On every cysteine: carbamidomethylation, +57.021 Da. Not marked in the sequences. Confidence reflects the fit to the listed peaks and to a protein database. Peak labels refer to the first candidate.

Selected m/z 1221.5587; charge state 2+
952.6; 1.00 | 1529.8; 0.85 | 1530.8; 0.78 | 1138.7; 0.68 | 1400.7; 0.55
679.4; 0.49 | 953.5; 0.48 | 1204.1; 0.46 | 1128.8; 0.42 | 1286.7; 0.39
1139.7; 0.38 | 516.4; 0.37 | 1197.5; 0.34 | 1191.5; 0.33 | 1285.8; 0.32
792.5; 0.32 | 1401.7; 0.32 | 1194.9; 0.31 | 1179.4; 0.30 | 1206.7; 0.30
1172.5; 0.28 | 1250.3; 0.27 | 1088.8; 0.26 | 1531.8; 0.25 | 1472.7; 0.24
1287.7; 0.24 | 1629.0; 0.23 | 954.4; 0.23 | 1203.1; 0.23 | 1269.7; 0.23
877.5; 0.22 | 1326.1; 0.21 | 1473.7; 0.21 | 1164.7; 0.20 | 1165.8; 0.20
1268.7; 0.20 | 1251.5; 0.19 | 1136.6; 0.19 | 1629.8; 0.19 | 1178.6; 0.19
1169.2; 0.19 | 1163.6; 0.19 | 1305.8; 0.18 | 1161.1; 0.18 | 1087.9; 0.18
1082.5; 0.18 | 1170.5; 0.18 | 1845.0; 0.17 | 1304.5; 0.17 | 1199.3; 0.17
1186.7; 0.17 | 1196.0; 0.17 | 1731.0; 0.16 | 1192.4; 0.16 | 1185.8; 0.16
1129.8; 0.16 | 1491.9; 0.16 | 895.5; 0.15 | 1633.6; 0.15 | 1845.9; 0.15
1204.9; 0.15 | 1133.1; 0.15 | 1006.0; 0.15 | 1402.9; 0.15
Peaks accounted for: y4 516.4, y5 +Y 679.4, y6 +L 792.5, y7 +C 952.6, y8 +W 1138.7, y9 +F 1285.8, y10 +D 1400.7, y11 +E 1529.8, y14 +DTV 1845.0, y17²⁺ +YTF 1128.8, b11 1304.5, y9-NH3 1268.7, y18-H2O²⁺ 1169.2, b8-H2O 895.5, b12-H2O 1472.7, y7 M+1 953.5, y8 M+1 1139.7, y10 M+1 1401.7, b12-H2O M+1 1473.7, y11 M+1 1530.8, y14 M+1 1845.9
Best match: SVYTFDTVEDFWCLYNNIR
P(correct): 99%
Other candidates: none in contention
Modifications: only the fixed ones
Calculated monoisotopic mass: 2441.0998 Da
Bonds covered: 10 of 18
Protein: eIF-4F 25 kDa subunit (CHLRE_03g199900v5, A8IXR5)
Protein positions: 49-67
Residues the ladder does not order: S1-V2, Y3-F5, D6-V8, N16-R19

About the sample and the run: The biological material was derived from Chlamydomonas reinhardtii. Sample details: run type: fraction series; strain: UTEX 2337 (cell wall-less); material: whole cells; extract: nuclear extract (CelLytic PN kit); method: size exclusion fractionation (BioSep-SEC-s4000), Orbitrap Fusion; fraction: 27. Proteins were cut into peptides with trypsin. Fragment tolerance: 0.5 m/z.